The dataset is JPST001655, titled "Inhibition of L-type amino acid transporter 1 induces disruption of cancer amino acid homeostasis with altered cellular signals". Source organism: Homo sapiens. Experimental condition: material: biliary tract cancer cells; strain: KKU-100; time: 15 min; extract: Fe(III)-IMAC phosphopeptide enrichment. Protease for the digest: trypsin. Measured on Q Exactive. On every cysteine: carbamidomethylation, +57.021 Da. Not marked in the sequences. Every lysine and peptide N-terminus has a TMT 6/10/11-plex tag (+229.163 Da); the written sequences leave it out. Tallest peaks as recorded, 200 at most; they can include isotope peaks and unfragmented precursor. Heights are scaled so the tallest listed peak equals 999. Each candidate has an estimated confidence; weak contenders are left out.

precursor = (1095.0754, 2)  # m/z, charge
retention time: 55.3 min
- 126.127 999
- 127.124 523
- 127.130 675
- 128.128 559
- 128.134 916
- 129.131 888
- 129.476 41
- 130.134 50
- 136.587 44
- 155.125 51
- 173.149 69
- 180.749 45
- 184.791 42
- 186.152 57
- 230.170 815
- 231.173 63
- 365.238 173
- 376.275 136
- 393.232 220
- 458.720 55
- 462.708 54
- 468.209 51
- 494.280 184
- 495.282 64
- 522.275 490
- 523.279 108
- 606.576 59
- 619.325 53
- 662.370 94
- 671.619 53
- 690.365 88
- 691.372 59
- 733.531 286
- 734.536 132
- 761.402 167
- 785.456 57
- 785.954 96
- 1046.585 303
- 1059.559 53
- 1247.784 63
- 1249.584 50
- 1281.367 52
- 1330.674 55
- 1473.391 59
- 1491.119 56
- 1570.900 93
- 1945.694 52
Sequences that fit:
  YEPAAVS[Phospho]EQGDKK - 99%
Modified residues: phosphorylation on S7 | Chemical formula: C85[13C]12H157N19[15N]3O32P | Mass error: -1.1 ppm | Cleavages seen: 7 of 12 | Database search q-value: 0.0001 | From protein: Sodium/potassium-transporting ATPase subunit alpha-1 (ATP1A1, P05023) | Location: 10-22 | Species: Homo sapiens | Precursor neutral mass: 2188.136 Da | Order taken from the database: V6-D11
Annotated peaks:
- tag reporter, 126.13
- tag reporter, 128.13
- tag reporter, 129.13
- tag ion, 230.17
- tag reporter, 127.13
- tag reporter, 128.13
- tag reporter, 127.12
- b2, 522.28
- y2, 733.53
- b1, 393.23
- a2, 494.28
- a1, 365.24
- b5, 761.40
- y1, 376.28
- y2 isotope, 734.54
- b2 isotope, 523.28
- y11-98^2 isotope, 785.95
- a4, 662.37
- b4, 690.37
- a2 isotope, 495.28
- tag ion isotope, 231.17
- b4 isotope, 691.37
- y11-98^2, 785.46
- b3, 619.33
- tag reporter, 130.13